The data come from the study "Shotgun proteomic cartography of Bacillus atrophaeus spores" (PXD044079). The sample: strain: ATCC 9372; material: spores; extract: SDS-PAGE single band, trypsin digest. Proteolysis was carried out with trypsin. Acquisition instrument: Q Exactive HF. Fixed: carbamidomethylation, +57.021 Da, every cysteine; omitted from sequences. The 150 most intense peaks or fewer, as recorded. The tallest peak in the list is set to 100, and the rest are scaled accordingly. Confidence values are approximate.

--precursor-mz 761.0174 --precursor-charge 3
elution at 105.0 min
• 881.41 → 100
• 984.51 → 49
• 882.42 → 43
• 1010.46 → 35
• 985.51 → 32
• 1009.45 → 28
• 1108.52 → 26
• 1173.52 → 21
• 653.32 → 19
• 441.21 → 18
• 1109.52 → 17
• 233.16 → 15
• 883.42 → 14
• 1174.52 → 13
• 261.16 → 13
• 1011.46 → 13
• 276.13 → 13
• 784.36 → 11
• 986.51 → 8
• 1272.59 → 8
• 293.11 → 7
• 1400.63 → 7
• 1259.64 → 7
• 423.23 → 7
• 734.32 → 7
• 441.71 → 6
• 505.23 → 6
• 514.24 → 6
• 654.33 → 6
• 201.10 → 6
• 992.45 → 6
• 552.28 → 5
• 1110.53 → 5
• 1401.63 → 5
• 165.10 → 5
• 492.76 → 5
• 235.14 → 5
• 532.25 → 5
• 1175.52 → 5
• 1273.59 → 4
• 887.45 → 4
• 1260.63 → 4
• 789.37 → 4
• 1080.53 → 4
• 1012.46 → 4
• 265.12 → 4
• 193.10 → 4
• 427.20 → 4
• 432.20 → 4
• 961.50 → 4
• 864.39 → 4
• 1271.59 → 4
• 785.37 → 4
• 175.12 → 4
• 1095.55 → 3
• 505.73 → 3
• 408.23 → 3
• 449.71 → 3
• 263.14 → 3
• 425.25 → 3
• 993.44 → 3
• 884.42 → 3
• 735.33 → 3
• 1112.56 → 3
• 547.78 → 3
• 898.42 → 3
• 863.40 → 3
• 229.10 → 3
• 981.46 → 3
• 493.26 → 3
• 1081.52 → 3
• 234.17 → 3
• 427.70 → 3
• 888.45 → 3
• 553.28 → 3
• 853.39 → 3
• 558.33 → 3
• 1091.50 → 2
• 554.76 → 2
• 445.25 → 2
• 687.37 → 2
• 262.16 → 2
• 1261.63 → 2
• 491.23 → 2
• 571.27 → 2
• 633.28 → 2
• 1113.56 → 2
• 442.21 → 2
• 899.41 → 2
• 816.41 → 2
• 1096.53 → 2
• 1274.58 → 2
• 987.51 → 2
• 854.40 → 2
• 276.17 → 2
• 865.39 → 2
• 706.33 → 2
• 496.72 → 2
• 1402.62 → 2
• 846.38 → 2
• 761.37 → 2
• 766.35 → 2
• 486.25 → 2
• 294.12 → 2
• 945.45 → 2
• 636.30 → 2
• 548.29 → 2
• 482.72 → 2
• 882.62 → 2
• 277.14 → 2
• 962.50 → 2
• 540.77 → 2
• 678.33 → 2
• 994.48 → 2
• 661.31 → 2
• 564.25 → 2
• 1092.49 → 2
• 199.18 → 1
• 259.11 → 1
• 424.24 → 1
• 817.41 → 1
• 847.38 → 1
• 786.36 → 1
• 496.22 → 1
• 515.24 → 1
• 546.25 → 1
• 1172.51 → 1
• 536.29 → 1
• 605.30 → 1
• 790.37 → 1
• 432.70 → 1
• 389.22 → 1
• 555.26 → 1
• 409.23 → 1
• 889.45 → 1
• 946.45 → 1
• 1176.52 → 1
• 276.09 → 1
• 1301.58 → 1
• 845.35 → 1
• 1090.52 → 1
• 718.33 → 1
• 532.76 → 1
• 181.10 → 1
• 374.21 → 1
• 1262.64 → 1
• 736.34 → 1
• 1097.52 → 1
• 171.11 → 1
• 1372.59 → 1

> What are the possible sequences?
  GYGVHGYFQVYEPMTEFTR - 0.99

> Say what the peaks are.
175.12,y1
193.10,a2
201.10,int PM-28
229.10,int PM
235.14,int VY-28
263.14,int VY
265.12,int YE-28
276.13,int FQ
276.17,y2
277.14,int FQ+i
293.11,int YE
294.12,int YE+i
423.23,y3
424.24,y3+i
432.20,y7-18^2
432.70,y7-18^2+i
441.21,y7^2
441.71,y7^2+i
442.21,y7^2+2i
486.25,a5
496.22,b9-18^2
496.72,b9-17^2
505.23,b9^2
505.73,b9^2+i
514.24,b5
515.24,b5+i
546.25,b10-17^2
552.28,y4
554.76,b10^2
571.27,b6
636.30,b11^2
653.32,y5
654.33,y5+i
706.33,a7
734.32,b7
735.33,b7+i
766.35,y6-18
784.36,y6
785.37,y6+i
864.39,y7-17
865.39,y7-17+i
881.41,y7
882.42,y7+i
883.42,y7+2i
884.42,y7+3i
981.46,a9
992.45,y8-18
993.44,y8-18+i
1009.45,b9
1010.46,y8
1011.46,y8+i
1012.46,y8+2i
1080.53,a10
1081.52,a10+i
1090.52,b10-18
1091.50,b10-17
1108.52,b10
1109.52,b10+i
1110.53,b10+2i
1173.52,y9
1174.52,y9+i
1271.59,b11
1272.59,y10
1273.59,y10+i
1400.63,b12
1401.63,b12+i
1402.62,b12+2i

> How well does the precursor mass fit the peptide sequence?
Since the calculated m/z is 761.0176, the error works out to -0.3 ppm.